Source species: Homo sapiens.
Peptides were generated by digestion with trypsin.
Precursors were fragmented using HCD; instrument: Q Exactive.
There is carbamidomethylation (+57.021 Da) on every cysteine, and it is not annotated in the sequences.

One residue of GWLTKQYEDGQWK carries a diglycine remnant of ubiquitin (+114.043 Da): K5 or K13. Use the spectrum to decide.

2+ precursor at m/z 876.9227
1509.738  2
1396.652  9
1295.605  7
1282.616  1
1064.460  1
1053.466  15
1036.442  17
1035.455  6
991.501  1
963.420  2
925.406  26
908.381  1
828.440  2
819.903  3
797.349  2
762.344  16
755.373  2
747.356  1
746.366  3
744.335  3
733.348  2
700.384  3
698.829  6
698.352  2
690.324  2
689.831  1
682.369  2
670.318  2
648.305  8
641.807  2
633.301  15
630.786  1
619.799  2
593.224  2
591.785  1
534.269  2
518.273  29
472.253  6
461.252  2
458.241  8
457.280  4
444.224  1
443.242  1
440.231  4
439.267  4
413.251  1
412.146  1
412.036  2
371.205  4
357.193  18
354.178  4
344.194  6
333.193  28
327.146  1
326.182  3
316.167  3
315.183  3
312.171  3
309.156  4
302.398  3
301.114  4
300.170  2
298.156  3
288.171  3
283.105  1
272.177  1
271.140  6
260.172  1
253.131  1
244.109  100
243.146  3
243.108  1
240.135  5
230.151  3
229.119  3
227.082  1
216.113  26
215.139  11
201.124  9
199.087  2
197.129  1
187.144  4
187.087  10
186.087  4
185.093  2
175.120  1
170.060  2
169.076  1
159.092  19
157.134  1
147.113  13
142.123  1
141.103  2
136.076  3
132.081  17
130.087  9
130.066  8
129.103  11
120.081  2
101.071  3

Putting the modification on K5 matches y2 at 333.193, y4 at 518.273 and y7 at 925.406; putting it on K13 does not. The peptide is GWLTK(+114.04)QYEDGQWK; the site is K5.

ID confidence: near certain
Fragment ions: 101.071 = immonium Q, 129.103 = y1-18, 130.087 = y1-17, 136.076 = immonium Y, 147.113 = y1, 159.092 = immonium W, 186.087 = GQ internal, 187.144 = LT-28 internal, 197.129 = LT-18 internal, 215.139 = LT internal, 216.113 = a2, 244.109 = b2, 272.177 = WL-28 internal, 300.170 = WL internal, 301.114 = DGQ internal, 315.183 = y2-18, 316.167 = y2-17, 326.182 = TK(+114.04)-18 internal, 333.193 = y2, 344.194 = TK(+114.04) internal, 357.193 = b3, 371.205 = K(+114.04)Q internal, 439.267 = LTK(+114.04)-18 internal, 440.231 = b4-18, 443.242 = y3-18, 444.224 = y3-17, 457.280 = LTK(+114.04) internal, 458.241 = b4, 461.252 = y3, 472.253 = TK(+114.04)Q internal, 518.273 = y4, 534.269 = K(+114.04)QY internal, 633.301 = y5, 648.305 = y9^2, 682.369 = b5-18, 689.831 = y10-18^2, 690.324 = y10-17^2, 698.829 = y10^2, 700.384 = b5, 744.335 = y6-18, 746.366 = y11-18^2, 755.373 = y11^2, 762.344 = y6, 828.440 = b6, 908.381 = y7-17, 925.406 = y7, 991.501 = b7, 1035.455 = y8-18, 1036.442 = y8-17, 1053.466 = y8, 1295.605 = y9, 1396.652 = y10, 1509.738 = y11